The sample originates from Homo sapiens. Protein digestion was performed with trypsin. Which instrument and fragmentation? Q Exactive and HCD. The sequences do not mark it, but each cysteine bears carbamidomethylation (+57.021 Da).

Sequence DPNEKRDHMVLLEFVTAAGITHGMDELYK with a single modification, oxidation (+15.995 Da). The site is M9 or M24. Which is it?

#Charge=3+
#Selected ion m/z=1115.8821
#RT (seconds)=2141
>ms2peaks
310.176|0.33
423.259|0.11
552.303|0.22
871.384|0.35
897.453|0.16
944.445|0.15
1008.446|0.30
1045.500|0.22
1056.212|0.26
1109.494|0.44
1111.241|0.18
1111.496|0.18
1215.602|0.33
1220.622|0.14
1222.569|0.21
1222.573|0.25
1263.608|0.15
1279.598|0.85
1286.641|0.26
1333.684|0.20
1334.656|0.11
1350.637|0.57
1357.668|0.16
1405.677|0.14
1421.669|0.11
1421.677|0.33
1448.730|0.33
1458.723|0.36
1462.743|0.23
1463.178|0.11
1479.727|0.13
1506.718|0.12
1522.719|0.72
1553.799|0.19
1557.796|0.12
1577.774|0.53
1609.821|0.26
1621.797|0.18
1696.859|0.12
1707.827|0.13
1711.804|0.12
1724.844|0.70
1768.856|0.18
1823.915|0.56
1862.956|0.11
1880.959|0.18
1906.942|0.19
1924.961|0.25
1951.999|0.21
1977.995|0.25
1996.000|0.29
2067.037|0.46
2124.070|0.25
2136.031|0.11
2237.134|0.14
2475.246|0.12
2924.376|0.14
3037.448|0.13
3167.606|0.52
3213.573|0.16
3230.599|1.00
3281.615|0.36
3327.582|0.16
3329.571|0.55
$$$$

Agreement with y(11) at 1279.598, y(14) at 1522.719 and b(14) at 1724.844 is found for M24 but not for M9. Site: M24. Peptide: DPNEKRDHMVLLEFVTAAGITHGM[Oxidation]DELYK.

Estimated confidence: almost certain
Explained peaks: 310.18 y(2), 423.26 y(3), 552.30 y(4), 871.38 y(7), 1008.45 y(8), 1109.49 y(9), 1222.57 y(10), 1279.60 y(11), 1350.64 y(12), 1421.68 y(13), 1522.72 y(14), 1621.80 y(15), 1768.86 y(16), 3230.60 y(28), 1222.57 b(10), 1448.73 b(12), 1577.77 b(13), 1724.84 b(14), 1823.92 b(15), 1924.96 b(16), 1996.00 b(17), 2067.04 b(18), 2124.07 b(19), 2237.13 b(20), 2475.25 b(22), 944.45 y(8)-CH4SO, 1045.50 y(9)-CH4SO, 1215.60 y(11)-CH4SO, 1286.64 y(12)-CH4SO, 1357.67 y(13)-CH4SO, 1458.72 y(14)-CH4SO, 1557.80 y(15)-CH4SO, 3213.57 y(28)-NH3, 1707.83 b(14)-NH3, 1906.94 b(16)-H2O, 1978.00 b(17)-H2O, 1696.86 a(14)